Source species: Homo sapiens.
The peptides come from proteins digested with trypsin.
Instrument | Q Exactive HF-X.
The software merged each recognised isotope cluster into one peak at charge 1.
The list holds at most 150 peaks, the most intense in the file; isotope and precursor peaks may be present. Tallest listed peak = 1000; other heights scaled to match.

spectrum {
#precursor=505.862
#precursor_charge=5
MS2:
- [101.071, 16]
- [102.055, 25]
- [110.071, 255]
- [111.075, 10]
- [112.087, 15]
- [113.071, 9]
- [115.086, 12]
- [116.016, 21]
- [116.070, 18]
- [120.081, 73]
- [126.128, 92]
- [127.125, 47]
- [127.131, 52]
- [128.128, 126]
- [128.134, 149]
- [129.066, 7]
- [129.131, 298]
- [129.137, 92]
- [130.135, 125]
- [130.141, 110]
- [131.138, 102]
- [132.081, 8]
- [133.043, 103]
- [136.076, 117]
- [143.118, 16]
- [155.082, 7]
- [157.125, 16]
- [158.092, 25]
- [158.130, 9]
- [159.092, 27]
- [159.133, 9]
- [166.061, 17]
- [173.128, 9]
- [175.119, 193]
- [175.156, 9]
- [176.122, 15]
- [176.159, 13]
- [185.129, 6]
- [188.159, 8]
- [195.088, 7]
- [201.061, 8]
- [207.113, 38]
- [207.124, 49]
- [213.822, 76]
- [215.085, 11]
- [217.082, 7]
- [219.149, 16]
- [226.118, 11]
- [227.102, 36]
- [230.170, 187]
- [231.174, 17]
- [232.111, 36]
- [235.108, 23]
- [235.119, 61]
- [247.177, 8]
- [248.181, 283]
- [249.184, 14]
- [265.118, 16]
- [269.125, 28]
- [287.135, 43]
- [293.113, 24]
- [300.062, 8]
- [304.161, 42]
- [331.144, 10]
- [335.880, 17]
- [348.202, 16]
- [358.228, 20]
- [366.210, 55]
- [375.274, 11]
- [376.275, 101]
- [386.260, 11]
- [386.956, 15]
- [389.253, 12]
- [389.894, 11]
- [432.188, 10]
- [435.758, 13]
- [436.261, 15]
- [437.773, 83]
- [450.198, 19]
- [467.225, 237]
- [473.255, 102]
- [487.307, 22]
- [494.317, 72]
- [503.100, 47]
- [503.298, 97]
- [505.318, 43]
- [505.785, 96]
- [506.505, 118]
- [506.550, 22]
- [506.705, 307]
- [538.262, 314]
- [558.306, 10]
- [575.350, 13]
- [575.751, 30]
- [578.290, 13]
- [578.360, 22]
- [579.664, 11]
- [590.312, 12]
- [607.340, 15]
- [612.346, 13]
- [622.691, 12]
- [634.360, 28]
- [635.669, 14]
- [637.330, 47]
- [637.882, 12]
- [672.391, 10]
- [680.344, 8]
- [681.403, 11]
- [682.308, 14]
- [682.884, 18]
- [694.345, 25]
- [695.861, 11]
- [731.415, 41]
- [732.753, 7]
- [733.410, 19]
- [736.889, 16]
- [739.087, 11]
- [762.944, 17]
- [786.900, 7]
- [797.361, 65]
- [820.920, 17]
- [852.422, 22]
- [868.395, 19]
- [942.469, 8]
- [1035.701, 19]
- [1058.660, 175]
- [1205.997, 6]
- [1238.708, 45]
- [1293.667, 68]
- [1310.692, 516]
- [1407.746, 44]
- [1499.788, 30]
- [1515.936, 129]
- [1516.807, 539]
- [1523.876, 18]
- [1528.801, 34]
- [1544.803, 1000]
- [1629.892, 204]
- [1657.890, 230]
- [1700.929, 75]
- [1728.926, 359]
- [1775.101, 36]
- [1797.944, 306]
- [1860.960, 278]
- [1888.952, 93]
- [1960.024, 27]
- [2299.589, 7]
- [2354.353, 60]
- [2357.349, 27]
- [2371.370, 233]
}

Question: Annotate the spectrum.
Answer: 175.119 y1 +R | 304.161 y2 +E | 467.225 y3 +Y | 538.262 y4 +A | 637.330 y5 +V | 797.361 y6 +C(+57.02) | 868.395 y7 +A | 682.308 b3 +(+229.16)-YC(+57.02)E | 1310.692 b6 +K(+229.16)RD | 1407.746 b7 +P | 1544.803 b8 +H | 1657.890 b9 +L | 1728.926 b10 +A | 1888.952 b11 +C(+57.02) | 158.092 y1-NH3 | 287.135 y2-NH3 | 450.198 y3-NH3 | 1293.667 b6-NH3 | 695.861 b7-NH3++ | 1516.807 a8 | 1629.892 a9 | 1700.929 a10 | 1860.960 a11 | 185.129 int(LA) | 207.113 int(AY-CO) | 207.124 int(PH-CO) | 235.108 int(AY) | 235.119 int(PH) | 265.118 int(YE-CO) | 293.113 int(YE) | 331.144 int(AC(+57.02)V) | 348.202 int(PHL) | 487.307 int(EK(+229.16)) | 102.055 imm E | 110.071 imm H | 112.087 imm R-NH3 | 133.043 imm C(cam) | 136.076 imm Y | 230.170 cleaved tag | 126.128 reporter | 127.125 reporter | 127.131 reporter | 128.128 reporter | 128.134 reporter | 129.131 reporter | 129.137 reporter | 130.135 reporter | 130.141 reporter | 131.138 reporter | 111.075 imm H M+1 | 176.122 y1 M+1 | 231.174 cleaved tag M+1

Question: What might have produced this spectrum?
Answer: (+229.16)-YC(+57.02)EK(+229.16)RDPHLAC(+57.02)VAYER, 0.99

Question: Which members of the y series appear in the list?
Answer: y1, y2, y3, y4, y5, y6 and y7.

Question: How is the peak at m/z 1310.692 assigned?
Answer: mz=1310.692; ion=b6; description=the first 6 residues (YCEKRD), charge 1+

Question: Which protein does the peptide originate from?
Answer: Clathrin heavy chain 2 (CLTCL1, P53675), residues 908 to 923 (not unique: other genes encoding it, 1).